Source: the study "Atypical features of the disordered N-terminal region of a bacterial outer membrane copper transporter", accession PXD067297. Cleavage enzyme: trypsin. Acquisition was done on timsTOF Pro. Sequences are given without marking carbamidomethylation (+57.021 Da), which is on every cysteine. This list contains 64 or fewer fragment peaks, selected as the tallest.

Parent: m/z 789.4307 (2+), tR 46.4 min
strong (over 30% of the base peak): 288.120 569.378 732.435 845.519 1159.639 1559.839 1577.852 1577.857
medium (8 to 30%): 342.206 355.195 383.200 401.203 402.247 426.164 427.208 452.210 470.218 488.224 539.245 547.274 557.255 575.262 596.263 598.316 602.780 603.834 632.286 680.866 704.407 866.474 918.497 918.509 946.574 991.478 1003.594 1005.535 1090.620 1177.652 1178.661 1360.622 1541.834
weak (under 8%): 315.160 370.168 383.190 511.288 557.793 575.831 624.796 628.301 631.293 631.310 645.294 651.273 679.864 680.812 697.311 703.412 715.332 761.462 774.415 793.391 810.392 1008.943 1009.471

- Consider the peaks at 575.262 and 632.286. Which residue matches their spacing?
  For a gap of 57.024, the match is glycine (G), with residue mass 57.021.

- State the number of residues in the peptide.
  The peptide has 15 residues.

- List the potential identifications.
  ETGLSSGTLYPLLAR (99%)

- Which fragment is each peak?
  {"y5": 569.378, "y6": 732.435, "y7": 845.519, "y8": 946.574, "y9": 1003.594, "y10": 1090.620, "y11": 1177.652, "b3": 288.120, "b4": 401.203, "b6": 575.262, "b7": 632.286, "b10": 1009.471, "y11-H2O": 1159.639, "b4-H2O": 383.190, "b5-H2O": 470.218, "b6-H2O": 557.255, "b8-H2O": 715.332, "b10-H2O": 991.478, "a6": 547.274, "prec": 1577.852, "y11 isotope": 1178.661}

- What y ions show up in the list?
  y5, y6, y7, y8, y9, y10 and y11.